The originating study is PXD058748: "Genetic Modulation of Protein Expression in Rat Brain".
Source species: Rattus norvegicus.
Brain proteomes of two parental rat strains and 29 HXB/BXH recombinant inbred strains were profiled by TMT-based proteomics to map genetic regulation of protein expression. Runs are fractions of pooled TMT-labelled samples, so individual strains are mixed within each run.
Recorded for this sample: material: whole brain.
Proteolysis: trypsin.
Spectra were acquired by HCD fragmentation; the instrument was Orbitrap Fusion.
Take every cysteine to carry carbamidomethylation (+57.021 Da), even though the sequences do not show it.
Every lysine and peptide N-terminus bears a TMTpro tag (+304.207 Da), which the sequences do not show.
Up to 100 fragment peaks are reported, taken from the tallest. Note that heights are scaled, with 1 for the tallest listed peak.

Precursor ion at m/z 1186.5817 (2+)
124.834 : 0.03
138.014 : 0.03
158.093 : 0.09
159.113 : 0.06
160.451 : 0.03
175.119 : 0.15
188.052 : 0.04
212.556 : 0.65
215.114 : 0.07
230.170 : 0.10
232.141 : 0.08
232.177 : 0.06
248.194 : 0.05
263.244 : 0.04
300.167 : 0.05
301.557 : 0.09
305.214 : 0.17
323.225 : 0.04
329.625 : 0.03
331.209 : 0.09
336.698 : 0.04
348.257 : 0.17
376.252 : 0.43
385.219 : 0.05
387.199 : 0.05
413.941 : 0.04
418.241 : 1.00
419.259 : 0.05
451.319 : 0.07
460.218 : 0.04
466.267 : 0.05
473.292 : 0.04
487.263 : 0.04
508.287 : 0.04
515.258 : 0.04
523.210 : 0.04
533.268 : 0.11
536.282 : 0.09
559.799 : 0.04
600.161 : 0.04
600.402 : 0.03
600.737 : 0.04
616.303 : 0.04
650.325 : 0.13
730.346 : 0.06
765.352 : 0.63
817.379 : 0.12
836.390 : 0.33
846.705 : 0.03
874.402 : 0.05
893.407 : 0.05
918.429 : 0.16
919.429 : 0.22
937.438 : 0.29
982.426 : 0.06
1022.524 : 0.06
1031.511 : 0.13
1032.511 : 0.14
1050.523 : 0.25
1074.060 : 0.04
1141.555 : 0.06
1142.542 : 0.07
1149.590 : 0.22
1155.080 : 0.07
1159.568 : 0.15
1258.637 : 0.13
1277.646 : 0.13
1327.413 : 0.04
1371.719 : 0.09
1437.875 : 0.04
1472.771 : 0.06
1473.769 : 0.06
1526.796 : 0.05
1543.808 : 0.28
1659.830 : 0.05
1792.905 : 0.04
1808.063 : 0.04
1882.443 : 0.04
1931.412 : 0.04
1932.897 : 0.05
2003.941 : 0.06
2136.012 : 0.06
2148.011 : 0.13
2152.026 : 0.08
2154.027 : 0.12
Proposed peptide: ACNDATLVQITSNM[+15.9949]DSVGR, 0.99
Molecular formula: C89[13C]7H163N27[15N]2O36S2 | Monoisotopic mass: 2371.1432 Da | Share of listed intensity explained: 67% | From protein: Guanine nucleotide-binding protein subunit beta-4 (Gnb4, O35353) | Position in protein: 24-42 | Neutral mass: 2371.149 Da | Residues whose order the peaks leave open: T11-M14
Peak assignments: y1-NH3 (158.09), y1 (175.12), y2-NH3 (215.11), y2 (232.14), intact tag (305.21), y3 (331.21), a1 (348.26), b1 (376.25), y4 (418.24), a2 (508.29), y5-H2O (515.26), y5 (533.27), b2 (536.28), y6-CH4SO (616.30), b3 (650.33), y7-CH4SO (730.35), b4 (765.35), y8-CH4SO (817.38), b5 (836.39), y9-CH4SO (918.43), b6-H2O (919.43), b6 (937.44), y9 (982.43), a7 (1022.52), y10-CH4SO (1031.51), b7-H2O (1032.51), b7 (1050.52), b8 (1149.59), y11-CH4SO (1159.57), y12-CH4SO (1258.64), b9 (1277.65), y13-CH4SO (1371.72), y14-CH4SO (1472.77), b11-H2O (1473.77), y15-CH4SO (1543.81), y18-CH4SO (1932.90)